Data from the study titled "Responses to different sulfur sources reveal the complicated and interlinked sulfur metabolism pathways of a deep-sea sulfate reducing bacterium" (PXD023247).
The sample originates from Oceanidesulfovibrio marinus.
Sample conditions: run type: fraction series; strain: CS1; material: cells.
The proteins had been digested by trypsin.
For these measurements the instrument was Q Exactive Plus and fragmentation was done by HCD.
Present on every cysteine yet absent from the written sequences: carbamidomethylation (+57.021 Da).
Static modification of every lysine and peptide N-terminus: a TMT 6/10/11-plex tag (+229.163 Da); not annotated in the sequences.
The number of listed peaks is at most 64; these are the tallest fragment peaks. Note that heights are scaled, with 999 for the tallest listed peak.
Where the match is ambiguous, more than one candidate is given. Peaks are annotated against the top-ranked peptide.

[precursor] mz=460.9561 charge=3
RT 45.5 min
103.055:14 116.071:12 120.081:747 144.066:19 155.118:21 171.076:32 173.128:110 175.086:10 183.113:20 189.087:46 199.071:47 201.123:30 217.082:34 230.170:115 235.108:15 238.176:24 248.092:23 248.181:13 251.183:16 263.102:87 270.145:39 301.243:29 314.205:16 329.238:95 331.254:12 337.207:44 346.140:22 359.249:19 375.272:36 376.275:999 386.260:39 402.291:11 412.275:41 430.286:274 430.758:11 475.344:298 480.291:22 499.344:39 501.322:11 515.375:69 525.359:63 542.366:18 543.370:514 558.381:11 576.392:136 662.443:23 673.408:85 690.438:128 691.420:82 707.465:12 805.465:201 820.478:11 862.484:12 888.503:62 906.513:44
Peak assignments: 120.081 = immonium F | 173.128 = int. TV-CO | 183.113 = int. TV-H2O | 189.087 = int. DT-CO | 199.071 = int. DT-H2O | 201.123 = int. TV | 217.082 = int. DT | 230.170 = whole tag | 235.108 = int. FD-CO | 238.176 = y2(2+) | 263.102 = int. FD | 301.243 = a1 | 329.238 = b1 | 337.207 = y4-H2O(2+) | 359.249 = y1-NH3 | 376.275 = y1 | 402.291 = a2 | 412.275 = b2-H2O | 430.286 = b2 | 475.344 = y2 | 515.375 = a3 | 525.359 = b3-H2O | 543.370 = b3 | 558.381 = y3-H2O | 576.392 = y3 | 662.443 = a4 | 673.408 = y4-H2O | 690.438 = b4 | 691.420 = y4 | 805.465 = b5 | 820.478 = y5-H2O | 888.503 = b6-H2O | 906.513 = b6
Peptide matches: {"VTLFDTVK": "99%"}
Modifications: only the fixed ones
Formula: C59[13C]8H111N11[15N]2O17
Calculated mass: 1379.8430 Da
Mass error: +2.5 ppm
Share of listed intensity explained: 91%
Bonds covered: 7 of 7
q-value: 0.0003
Protein: FprA family A-type flavoprotein (DQK91_13865, A0A6P1ZEH7)
Species: Oceanidesulfovibrio marinus
Observed mass: 1379.846 Da
Order taken from the database: none